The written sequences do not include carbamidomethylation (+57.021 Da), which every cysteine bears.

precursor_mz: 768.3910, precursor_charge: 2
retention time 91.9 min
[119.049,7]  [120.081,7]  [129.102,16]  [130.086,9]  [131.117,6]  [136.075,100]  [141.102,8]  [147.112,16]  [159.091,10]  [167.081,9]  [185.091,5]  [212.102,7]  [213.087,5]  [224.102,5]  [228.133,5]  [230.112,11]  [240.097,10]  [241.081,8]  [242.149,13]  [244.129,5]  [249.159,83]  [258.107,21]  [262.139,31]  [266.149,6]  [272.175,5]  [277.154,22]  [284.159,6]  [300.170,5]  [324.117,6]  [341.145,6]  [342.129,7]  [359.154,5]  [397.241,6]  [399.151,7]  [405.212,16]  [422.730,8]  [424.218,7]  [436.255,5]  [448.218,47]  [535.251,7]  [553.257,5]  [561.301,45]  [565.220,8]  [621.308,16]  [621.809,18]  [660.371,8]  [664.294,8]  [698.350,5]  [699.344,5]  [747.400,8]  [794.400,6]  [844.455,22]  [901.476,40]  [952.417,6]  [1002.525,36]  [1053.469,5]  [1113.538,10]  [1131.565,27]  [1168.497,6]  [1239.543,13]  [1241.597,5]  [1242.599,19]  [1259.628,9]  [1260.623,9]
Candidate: YLQETGPSVLWDK
Match probability: 0.99
Formula: C71H106N16O22; Explained intensity: 81%; Bonds covered: 11 of 12; From protein: UTP--glucose-1-phosphate uridylyltransferase (MEDL_63916, A0A8S3VF90); Protein positions: 73-85; Organism: Mytilus edulis; Stretches of unproven order: Y1-L2
Annotation: 147.112 (y1), 262.139 (y2), 448.218 (y3), 561.301 (y4), 660.371 (y5), 747.400 (y6), 844.455 (y7), 422.730 (y7 2+), 901.476 (y8), 1002.525 (y9), 1131.565 (y10), 1259.628 (y11), 277.154 (b2), 405.212 (b3), 129.102 (y1-H2O), 130.086 (y1-NH3), 244.129 (y2-H2O), 1242.599 (y11-NH3), 621.308 (y11-H2O 2+), 249.159 (a2), 167.081 (internal-PS-H2O), 185.091 (internal-PS), 230.112 (internal-QE-CO), 240.097 (internal-QE-H2O), 242.149 (internal-LQ), 258.107 (internal-QE), 266.149 (internal-PSV-H2O), 272.175 (internal-LW-CO), 284.159 (internal-PSV), 300.170 (internal-LW), 341.145 (internal-QET-H2O), 359.154 (internal-QET), 397.241 (internal-PSVL), 698.350 (internal-PSVLWD), 136.075 (imm. Y), 159.091 (imm. W), 621.809 (y11-H2O 2+ iso1), 1260.623 (y11 iso1)

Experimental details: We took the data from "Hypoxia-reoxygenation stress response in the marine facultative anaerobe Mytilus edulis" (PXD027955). Taxon: Mytilus edulis. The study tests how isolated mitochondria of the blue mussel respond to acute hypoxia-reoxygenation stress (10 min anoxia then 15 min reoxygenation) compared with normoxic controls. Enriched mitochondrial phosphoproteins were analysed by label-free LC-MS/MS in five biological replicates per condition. Protein cleavage by trypsin. The instrument in this experiment was Q Exactive.